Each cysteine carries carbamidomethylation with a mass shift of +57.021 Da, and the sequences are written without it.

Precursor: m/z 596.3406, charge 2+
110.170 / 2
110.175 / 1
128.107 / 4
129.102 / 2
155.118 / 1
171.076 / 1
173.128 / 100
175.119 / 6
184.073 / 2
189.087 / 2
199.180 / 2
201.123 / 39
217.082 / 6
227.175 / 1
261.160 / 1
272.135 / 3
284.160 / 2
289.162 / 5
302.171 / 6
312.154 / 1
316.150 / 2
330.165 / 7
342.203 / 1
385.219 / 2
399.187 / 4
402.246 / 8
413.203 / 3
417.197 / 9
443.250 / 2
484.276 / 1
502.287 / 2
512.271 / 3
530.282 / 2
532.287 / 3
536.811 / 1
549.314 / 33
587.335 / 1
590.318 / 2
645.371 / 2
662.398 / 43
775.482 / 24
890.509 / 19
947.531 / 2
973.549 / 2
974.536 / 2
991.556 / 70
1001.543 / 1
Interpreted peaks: 175.119 = y1 +R, 289.162 = y2 +N, 402.246 = y3 +L, 549.314 = y4 +F, 662.398 = y5 +I, 775.482 = y6 +I, 890.509 = y7 +D, 991.556 = y8 +T, 201.123 = b2 +TV, 302.171 = b3 +T, 417.197 = b4 +D, 530.282 = b5 +I, 272.135 = y2-NH3, 385.219 = y3-NH3, 532.287 = y4-NH3, 645.371 = y5-NH3, 973.549 = y8-H2O, 974.536 = y8-NH3, 536.811 = y9-H2O++, 284.160 = b3-H2O, 399.187 = b4-H2O, 512.271 = b5-H2O, 173.128 = a2, 502.287 = a5, 587.335 = parent-H2O++, 189.087 = internal-TD-CO, 199.180 = internal-II-CO, 217.082 = internal-TD, 227.175 = internal-II, 261.160 = internal-IF, 312.154 = internal-TDI-H2O, 316.150 = internal-VTD, 330.165 = internal-TDI, 342.203 = internal-DII, 443.250 = internal-TDII
Rank 1: TVTDIIFLNR
Probability correct: 99%
Runners-up: none
Molecular formula: C54H90N14O16
Bonds covered: 8 of 9
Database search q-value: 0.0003
Source protein: Elongation factor 3 (A0A0F7SH72)
Residues: 610-619
Measured neutral mass: 1190.667 Da

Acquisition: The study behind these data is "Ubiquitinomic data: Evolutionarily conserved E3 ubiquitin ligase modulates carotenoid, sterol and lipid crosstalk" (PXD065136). Source species: Phaffia rhodozyma. Conditions of this sample: strain: CBS 6938; material: cells; time: 12 h culture; extract: K-ε-GG ubiquitin remnant peptide enrichment. Proteolysis: trypsin. Data were collected with HCD fragmentation on Q Exactive HF-X.